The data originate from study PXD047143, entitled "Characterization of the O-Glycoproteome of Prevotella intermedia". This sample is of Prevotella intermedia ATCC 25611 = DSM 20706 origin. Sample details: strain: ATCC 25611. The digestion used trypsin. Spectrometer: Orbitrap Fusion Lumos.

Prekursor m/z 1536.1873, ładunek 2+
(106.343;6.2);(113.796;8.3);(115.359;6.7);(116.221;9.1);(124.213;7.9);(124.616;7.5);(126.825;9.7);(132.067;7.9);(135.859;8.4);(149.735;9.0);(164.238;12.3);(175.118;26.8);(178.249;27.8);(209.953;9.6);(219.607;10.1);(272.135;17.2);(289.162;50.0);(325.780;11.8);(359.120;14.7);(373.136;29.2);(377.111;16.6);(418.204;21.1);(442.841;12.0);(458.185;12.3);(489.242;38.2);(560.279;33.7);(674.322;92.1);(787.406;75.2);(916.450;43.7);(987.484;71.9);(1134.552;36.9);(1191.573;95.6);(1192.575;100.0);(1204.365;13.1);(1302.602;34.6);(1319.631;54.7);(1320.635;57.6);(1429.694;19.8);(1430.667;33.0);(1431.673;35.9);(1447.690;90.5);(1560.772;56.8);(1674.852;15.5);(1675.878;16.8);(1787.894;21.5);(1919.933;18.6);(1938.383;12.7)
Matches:
#1 DNEVNDM[+15.9949]M[+15.9949]ATMNLIQQGFAEINAAENR (30%)
#2 DNEVNDM[+15.9949]MATM[+15.9949]NLIQQGFAEINAAENR (30%)
#3 DNEVNDMM[+15.9949]ATM[+15.9949]NLIQQGFAEINAAENR (25%)
Organism: Prevotella intermedia
Measured neutral mass: 3070.360 Da
Peak annotations for the leading candidate:
- y1, 175.12
- y2-NH3, 272.14
- y2, 289.16
- b3, 359.12
- internal NDM[+15.9949], 377.11
- y3, 418.20
- b4, 458.19
- y4, 489.24
- y5, 560.28
- y6, 674.32
- y7, 787.41
- y8, 916.45
- y9, 987.48
- y10, 1134.55
- y11, 1191.57
- y11 isotope, 1192.58
- y12-NH3, 1302.60
- y12, 1319.63
- y12 isotope, 1320.64
- y13-NH3, 1430.67
- y13-NH3 isotope, 1431.67
- y13, 1447.69
- y14, 1560.77
- y16, 1787.89